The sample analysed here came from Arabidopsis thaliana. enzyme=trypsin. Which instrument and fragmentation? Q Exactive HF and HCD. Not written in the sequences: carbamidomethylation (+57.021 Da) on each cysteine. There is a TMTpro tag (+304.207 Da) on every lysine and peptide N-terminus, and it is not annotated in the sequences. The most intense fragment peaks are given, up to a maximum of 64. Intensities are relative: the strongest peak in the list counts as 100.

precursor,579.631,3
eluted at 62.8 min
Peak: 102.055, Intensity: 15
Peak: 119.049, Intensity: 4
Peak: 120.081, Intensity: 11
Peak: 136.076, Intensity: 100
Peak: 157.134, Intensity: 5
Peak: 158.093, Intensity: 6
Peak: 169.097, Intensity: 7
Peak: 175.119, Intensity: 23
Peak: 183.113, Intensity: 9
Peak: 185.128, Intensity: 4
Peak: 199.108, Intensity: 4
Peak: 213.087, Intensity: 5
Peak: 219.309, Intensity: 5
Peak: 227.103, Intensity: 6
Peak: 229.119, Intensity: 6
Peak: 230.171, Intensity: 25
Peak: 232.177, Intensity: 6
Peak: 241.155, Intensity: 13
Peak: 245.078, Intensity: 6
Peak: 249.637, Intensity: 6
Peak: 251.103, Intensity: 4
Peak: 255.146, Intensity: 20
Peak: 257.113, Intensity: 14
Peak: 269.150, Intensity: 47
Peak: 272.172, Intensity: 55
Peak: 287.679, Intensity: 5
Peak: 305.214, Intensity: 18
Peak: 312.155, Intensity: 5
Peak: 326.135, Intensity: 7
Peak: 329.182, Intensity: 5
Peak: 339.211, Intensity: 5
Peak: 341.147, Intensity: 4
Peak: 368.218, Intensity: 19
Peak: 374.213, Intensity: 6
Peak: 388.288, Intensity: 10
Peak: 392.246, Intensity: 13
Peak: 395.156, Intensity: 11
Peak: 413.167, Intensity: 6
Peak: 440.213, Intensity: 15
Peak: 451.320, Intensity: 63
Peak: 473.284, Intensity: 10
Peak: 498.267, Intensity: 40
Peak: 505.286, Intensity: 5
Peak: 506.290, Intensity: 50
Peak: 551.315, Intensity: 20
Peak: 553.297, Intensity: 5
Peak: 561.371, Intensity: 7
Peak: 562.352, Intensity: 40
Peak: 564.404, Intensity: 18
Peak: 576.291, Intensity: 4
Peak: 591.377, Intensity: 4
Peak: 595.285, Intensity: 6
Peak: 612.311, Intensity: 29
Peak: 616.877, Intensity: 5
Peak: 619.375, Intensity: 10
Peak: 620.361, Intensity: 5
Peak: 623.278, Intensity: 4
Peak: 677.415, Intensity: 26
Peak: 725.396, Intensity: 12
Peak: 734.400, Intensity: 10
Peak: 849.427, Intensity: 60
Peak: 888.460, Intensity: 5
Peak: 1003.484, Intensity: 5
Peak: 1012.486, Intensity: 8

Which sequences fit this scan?
SNIDDYLNPEPR
Confidence: 0.99

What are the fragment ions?
  102.055 immonium E
  136.076 immonium Y
  158.093 y1-NH3
  175.119 y1
  199.108 PE-CO internal
  227.103 PE internal
  229.119 ID internal
  249.637 y4 2+
  255.146 y2-NH3
  272.172 y2
  305.214 whole tag
  341.147 NPE internal
  392.246 b1
  498.267 y4
  506.290 b2
  591.377 a3
  595.285 y5-NH3
  612.311 y5
  619.375 b3
  725.396 y6
  734.400 b4
  849.427 b5
  888.460 y7
  1003.484 y8
  1012.486 b6

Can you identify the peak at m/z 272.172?
For m/z 272.172, the assignment is y2: the last 2 residues (PR), charge 1+.